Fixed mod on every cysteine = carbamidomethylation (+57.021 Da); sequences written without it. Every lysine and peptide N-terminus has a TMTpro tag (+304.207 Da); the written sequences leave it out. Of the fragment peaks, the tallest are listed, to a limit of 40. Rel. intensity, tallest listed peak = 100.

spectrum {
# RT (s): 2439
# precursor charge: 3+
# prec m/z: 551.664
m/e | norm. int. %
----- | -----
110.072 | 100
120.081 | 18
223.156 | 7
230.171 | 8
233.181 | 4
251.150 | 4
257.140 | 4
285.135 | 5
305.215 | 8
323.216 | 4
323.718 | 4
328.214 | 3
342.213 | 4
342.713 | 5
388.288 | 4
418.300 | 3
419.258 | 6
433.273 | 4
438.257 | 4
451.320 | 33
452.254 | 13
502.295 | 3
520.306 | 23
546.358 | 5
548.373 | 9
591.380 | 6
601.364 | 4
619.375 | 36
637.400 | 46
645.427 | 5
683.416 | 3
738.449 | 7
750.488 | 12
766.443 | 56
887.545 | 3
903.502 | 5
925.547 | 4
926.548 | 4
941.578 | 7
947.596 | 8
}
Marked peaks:
451.320 y1 +K
637.400 y2 +W
750.488 y3 +I
887.545 y4 +H
419.258 b1 +N
520.306 b2 +T
619.375 b3 +V
766.443 b4 +F
903.502 b5 +H
452.254 b5^2
502.295 b2-H2O
601.364 b3-H2O
591.380 a3
738.449 a4
223.156 int(HI-CO)
251.150 int(HI)
257.140 int(FH-CO)
285.135 int(FH)
110.072 Imm-H
120.081 Imm-F
305.215 tag ion
Proposed peptides:
- NTVFHIWK 99%
Chemical formula: C67[13C]14H123N15[15N]4O17
Bond coverage: 7 of 7
Protein's organism: Homo sapiens
Neutral mass: 1651.970 Da
Cleavage: one end was not made by the enzyme

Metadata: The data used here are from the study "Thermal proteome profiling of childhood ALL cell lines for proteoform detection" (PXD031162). The sample was taken from Homo sapiens. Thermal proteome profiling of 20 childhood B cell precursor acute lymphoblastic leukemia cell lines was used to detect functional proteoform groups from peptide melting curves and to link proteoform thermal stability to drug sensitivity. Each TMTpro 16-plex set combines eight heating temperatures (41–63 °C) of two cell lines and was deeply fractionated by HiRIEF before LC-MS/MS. Proteolysis was carried out with trypsin. Fragment spectra were generated by HCD and measured on Q Exactive HF.